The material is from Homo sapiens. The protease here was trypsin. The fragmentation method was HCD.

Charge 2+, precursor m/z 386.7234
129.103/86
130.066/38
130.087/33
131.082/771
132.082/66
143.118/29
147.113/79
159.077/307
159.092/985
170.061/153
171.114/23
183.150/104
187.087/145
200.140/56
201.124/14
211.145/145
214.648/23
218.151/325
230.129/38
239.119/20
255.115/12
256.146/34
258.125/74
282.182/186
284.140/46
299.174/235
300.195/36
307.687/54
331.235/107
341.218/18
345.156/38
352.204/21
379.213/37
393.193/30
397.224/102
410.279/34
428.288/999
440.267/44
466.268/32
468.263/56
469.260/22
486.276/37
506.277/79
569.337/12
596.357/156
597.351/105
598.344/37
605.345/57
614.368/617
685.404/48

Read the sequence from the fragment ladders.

The uncharged mass of the precursor at m/z 386.7234 (2+) is 771.432 Da.

y ladder, starting at 19.018 for water plus a proton, read from the C-terminus:
y1 147.113: +128.095 = K
y2 218.151: +71.038 = A
y3 331.235: +113.084 = L/I
y4 428.288: +97.053 = P
y5 614.368: +186.080 = W
y6 685.404: +71.036 = A
What is left from the last y ion to MH+: 87.04 = S

The b ions, taken from the N-terminus, build up from a proton (1.007):
b2 159.077: +158.070 = maybe A + S, or G + T; order not shown
b3 345.156: +186.079 = W

The peptide in the match is SAWPLAK, at 771.428 Da by calculation. The steps do not tell L from I, so the letters chosen there are not shown by the ladders.

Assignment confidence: very high
Fragment ions: 147.113 (y1), 218.151 (y2), 331.235 (y3), 428.288 (y4), 214.648 (y4^2), 614.368 (y5), 307.687 (y5^2), 685.404 (y6), 159.077 (b2), 345.156 (b3), 129.103 (y1-H2O), 130.087 (y1-NH3), 200.140 (y2-H2O), 201.124 (y2-NH3), 410.279 (y4-H2O), 299.174 (y5-NH3^2), 131.082 (a2), 183.150 (PL-CO internal), 211.145 (PL internal), 230.129 (AW-CO internal), 256.146 (WP-CO internal), 258.125 (AW internal), 282.182 (PLA internal), 284.140 (WP internal), 397.224 (WPL internal), 468.263 (AWPL internal), 159.092 (W immonium)